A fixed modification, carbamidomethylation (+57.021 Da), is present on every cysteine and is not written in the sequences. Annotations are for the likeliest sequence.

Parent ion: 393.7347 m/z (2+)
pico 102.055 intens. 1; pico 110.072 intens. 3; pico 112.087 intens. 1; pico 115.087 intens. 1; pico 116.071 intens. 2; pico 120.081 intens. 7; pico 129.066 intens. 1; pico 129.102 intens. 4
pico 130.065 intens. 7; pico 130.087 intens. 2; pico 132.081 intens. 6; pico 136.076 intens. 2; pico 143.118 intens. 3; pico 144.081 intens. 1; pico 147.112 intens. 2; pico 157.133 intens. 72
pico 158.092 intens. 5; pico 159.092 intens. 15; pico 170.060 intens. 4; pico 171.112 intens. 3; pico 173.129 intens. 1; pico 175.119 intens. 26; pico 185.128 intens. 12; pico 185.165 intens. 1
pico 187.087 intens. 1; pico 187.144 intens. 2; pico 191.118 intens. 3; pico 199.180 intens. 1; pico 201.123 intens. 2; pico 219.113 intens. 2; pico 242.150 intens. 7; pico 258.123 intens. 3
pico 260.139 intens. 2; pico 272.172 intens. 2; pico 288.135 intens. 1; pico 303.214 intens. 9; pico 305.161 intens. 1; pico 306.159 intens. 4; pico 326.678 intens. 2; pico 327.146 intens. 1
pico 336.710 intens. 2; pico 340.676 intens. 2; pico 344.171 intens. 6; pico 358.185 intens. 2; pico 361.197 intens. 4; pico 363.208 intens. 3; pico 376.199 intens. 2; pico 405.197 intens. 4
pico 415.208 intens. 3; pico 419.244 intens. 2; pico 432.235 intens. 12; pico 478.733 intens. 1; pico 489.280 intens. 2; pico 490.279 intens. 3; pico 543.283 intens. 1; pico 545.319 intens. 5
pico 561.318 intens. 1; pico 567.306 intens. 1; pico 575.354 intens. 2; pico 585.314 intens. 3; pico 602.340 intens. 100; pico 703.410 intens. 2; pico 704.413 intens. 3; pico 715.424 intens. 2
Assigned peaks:
Imm-R-NH3	112.087
internal IG-CO	143.118
a(2)	157.133
y(1)-NH3	158.092
Imm-W	159.092
internal IG	171.112
y(1)	175.119
b(2)	185.128
b(3)	242.150
internal AW	258.123
y(2)-NH3	344.171
y(2)	361.197
y(3)-NH3	415.208
y(3)	432.235
y(4)	545.319
y(5)-NH3	585.314
y(5)	602.340
y(6)	715.424
Peptide matches:
  AIGLAWR | 0.99
Elemental formula: C37H59N11O8
Monoisotopic mass: 785.4548 Da
Error: +0.0 ppm
Explained intensity: 71%
Bond coverage: 6 of 6
Species: Mus musculus
Residues whose order the peaks leave open: none

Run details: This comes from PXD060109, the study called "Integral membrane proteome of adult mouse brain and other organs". The sample comes from Mus musculus. Sample details: genotype: wild type; material: forebrain; extract: integral membrane fraction (carbonate-extracted); time: adult. Cleavage enzyme: trypsin.